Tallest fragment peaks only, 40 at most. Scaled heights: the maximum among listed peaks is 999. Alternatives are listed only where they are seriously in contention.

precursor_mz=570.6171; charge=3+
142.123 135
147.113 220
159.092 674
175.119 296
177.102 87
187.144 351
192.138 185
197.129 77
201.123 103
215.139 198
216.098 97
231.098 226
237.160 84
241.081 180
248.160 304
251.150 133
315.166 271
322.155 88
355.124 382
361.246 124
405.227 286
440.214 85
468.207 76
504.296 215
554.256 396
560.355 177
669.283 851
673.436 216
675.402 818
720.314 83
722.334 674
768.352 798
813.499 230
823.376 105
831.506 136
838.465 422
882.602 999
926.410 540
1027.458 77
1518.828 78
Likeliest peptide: EENLAEWYSQVITK
Reliability: 0.90
Runners-up: none close
Mass error: -0.8 ppm
Bonds covered: 5 of 13
Protein: Bifunctional glutamate/proline--tRNA ligase (Eprs1, Q8CGC7)
Location: 1021-1034
Taxon: Mus musculus
Observed mass: 1708.829 Da
Annotation: 147.113 (y1), 159.092 (immonium W), 231.098 (a2), 241.081 (b2-H2O), 248.160 (y2), 315.166 (SQV internal), 355.124 (b3-H2O), 361.246 (y3), 468.207 (b4-H2O), 675.402 (y6), 838.465 (y7)

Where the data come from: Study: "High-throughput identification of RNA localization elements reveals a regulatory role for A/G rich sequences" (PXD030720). Source species: Mus musculus. Experimental condition: material: RNA pull-down eluate from differentiated neuronal cell lysate; extract: desthiobiotinylated RNA affinity purification. Proteolysis was carried out with trypsin. Acquisition was done on Q Exactive HF. Charge deconvolution was applied to those fragments whose charge was readable.